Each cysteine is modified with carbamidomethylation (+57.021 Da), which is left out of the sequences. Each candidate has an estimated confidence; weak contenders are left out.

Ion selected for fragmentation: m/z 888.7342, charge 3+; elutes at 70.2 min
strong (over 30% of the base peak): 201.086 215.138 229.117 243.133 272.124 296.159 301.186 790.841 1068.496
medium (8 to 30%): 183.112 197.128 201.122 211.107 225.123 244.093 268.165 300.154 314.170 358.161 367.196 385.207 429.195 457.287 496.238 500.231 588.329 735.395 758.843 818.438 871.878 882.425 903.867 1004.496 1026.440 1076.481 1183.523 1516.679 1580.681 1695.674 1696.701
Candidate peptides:
  ELAAEVEVQDGPNEDGEM(+15.99)FMRPGK (confident, 99%)
Modified residues: oxidation on M18 | Calculated monoisotopic mass: 2663.1843 Da | Precursor mass error: -1.3 ppm | Intensity explained: 84% | Backbone bonds with an ion: 12 of 23 | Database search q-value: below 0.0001 | Protein match: Cytochrome c1, heme protein, mitochondrial (CYC1, P08574) | Location: 147-170 | Organism: Homo sapiens
Annotation:
301.186	y3
457.287	y4
588.329	y5
735.395	y6
882.425	y7
1068.496	y9
1183.523	y10
1580.681	y14
790.841	y14^2
1026.440	y18^2
243.133	b2
314.170	b3
385.207	b4
1004.496	y9-CH4SO
1516.679	y14-CH4SO
758.843	y14-CH4SO^2
903.867	y16-NH3^2
225.123	b2-H2O
296.159	b3-H2O
367.196	b4-H2O
496.238	b5-H2O
215.138	a2
201.086	int(AE)
201.122	int(EV-CO)
211.107	int(EV-H2O)
229.117	int(EV)
244.093	int(QD)
272.124	int(AAE)
300.154	int(AEV)
358.161	int(EVE)
429.195	int(AEVE)

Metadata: Organisms in this study: Caenorhabditis elegans and Homo sapiens. The digestion used trypsin. Fragment spectra were generated by HCD and measured on Q Exactive HF.